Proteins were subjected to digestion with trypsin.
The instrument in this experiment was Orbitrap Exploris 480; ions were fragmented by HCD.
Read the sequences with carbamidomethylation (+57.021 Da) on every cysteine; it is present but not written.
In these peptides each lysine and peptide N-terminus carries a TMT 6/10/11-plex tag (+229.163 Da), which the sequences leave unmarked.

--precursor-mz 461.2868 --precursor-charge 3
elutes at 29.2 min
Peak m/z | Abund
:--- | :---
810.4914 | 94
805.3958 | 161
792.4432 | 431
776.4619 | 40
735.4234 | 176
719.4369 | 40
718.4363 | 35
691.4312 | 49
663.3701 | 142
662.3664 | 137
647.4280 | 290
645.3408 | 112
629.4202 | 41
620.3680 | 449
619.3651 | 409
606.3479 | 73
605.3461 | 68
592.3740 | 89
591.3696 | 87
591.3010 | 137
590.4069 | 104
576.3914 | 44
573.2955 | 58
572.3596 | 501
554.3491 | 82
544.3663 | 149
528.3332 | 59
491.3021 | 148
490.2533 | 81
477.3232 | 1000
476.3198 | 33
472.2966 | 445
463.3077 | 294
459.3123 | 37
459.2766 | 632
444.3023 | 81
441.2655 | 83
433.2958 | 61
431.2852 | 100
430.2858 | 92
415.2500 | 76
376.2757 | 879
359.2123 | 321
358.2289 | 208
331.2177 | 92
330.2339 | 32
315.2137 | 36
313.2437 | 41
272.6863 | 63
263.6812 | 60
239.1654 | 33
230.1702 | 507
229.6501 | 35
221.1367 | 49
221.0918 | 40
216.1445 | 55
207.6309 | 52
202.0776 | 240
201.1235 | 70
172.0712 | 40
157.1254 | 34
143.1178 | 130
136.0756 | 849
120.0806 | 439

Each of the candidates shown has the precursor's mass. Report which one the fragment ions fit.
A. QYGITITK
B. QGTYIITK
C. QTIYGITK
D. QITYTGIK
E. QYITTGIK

Selected: C, QTIYGITK. How many b and y ions does each candidate match? 7 for A, 7 for B, 11 for C, 6 for D and 5 for E.

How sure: 99%
Annotation: 136.0756 immonium Y, 221.0918 int(YG), 230.1702 whole tag, 239.1654 y2²⁺, 315.2137 y4-H2O²⁺, 330.2339 a1, 358.2289 b1, 376.2757 y1, 431.2852 a2, 441.2655 b2-H2O, 459.2766 b2, 459.3123 y2-H2O, 477.3232 y2, 544.3663 a3, 554.3491 b3-H2O, 572.3596 b3, 590.4069 y3, 629.4202 y4-H2O, 647.4280 y4, 735.4234 b4, 792.4432 b5, 810.4914 y5